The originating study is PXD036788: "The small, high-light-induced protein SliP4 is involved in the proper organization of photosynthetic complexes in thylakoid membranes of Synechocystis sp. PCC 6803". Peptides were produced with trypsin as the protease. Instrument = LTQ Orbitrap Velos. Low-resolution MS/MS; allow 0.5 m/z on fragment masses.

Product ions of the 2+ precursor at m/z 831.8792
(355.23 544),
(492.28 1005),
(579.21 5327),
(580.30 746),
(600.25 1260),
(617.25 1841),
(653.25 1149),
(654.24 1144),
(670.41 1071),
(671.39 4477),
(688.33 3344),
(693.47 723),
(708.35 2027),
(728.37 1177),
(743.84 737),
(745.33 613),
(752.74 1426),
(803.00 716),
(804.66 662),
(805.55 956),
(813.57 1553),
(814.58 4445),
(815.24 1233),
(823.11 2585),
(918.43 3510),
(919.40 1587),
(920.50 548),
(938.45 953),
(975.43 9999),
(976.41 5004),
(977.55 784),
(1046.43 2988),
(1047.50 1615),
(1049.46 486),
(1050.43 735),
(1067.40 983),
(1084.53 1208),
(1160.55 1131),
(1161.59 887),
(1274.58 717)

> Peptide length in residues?
Length: 16 residues.

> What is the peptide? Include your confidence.
SAETNNAGPLESSEEK - almost certain

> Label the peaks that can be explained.
492.28 [y4], 579.21 [y5], 708.35 [y6], 918.43 [y8], 975.43 [y9], 1046.43 [y10], 1160.55 [y11], 1274.58 [y12], 752.74 [y14^2], 617.25 [b6], 688.33 [b7], 745.33 [b8], 1084.53 [b11], 743.84 [y14-H2O^2], 600.25 [b6-NH3], 670.41 [b7-H2O], 671.39 [b7-NH3], 728.37 [b8-NH3], 938.45 [b10-NH3], 1067.40 [b11-NH3], 823.11 [parent-H2O^2], 580.30 [y5 M+1], 919.40 [y8 M+1], 976.41 [y9 M+1], 1047.50 [y10 M+1], 1161.59 [y11 M+1]

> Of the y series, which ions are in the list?
y4, y5, y6, y8, y9, y10, y11, y12 and y14.

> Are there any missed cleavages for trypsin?
Zero missed sites.